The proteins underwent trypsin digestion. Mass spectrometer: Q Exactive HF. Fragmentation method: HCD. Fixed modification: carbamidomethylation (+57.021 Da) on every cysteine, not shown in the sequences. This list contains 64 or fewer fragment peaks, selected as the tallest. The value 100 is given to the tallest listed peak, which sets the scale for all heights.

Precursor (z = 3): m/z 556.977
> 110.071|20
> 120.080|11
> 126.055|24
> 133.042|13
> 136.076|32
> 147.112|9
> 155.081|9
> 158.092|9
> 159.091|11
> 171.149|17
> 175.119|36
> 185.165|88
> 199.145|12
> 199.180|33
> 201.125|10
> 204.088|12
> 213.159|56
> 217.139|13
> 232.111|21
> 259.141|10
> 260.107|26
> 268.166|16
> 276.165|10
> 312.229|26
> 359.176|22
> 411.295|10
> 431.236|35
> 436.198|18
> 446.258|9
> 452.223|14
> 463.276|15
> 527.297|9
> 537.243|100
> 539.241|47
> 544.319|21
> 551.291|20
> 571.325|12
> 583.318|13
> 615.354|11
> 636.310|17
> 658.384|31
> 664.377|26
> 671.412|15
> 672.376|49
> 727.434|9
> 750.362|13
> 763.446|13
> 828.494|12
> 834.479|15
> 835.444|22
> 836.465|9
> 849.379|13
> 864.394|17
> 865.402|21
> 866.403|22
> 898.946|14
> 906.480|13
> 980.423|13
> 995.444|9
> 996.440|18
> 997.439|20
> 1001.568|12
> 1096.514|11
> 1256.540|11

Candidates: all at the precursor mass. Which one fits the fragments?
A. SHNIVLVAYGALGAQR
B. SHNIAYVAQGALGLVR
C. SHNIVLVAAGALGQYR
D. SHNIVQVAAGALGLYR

The answer is SHNIVLVAYGALGAQR, option A.

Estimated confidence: almost certain
Ion assignments:
imm(H): 110.071
imm(Y): 136.076
y(1)-NH3: 158.092
y(1): 175.119
int(VLV): 312.229
y(4): 431.236
b(4): 452.223
y(5)-NH3: 527.297
y(5): 544.319
b(5): 551.291
y(6): 615.354
b(6): 664.377
y(7): 672.376
b(7): 763.446
b(8): 834.479
y(8): 835.444
y(9): 906.480